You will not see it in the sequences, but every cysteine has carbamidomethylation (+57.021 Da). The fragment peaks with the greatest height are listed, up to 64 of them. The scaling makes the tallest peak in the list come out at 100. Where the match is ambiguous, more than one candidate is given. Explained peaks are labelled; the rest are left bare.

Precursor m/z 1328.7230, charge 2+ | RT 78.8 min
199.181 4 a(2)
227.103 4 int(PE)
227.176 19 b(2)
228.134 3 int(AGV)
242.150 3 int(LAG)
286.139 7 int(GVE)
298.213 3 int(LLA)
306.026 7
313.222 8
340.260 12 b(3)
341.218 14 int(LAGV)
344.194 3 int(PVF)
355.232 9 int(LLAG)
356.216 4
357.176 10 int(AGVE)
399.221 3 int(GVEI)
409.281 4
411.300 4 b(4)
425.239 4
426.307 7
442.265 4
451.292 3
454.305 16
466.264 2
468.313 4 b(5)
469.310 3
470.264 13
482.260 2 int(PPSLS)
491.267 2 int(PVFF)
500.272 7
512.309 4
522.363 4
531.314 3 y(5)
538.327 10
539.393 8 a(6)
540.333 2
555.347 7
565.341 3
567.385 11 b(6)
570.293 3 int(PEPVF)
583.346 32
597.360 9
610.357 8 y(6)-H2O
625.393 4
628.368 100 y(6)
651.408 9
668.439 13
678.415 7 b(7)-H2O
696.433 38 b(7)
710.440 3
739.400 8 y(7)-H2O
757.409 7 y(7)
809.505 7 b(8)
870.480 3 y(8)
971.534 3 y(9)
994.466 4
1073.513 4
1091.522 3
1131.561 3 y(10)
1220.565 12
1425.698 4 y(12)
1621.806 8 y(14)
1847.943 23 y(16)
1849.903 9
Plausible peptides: {"LLLAGVEIPEPVFFCTIEPPSLSK": "99%"}
Elemental formula: C125H198N26O35S
Theoretical neutral mass: 2655.4234 Da
Explained intensity: 62%
Source protein: Ribosome-releasing factor 2, mitochondrial (GFM2, Q969S9)
Residues: 478-501
Organism: Homo sapiens
Residues the ladder does not order: P9-E10, P11-V12, P20-K24

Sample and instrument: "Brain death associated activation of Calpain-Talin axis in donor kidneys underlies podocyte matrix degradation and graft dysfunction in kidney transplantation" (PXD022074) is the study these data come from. This sample is of Homo sapiens origin. The proteins underwent trypsin digestion. Instrument of acquisition: Q Exactive HF.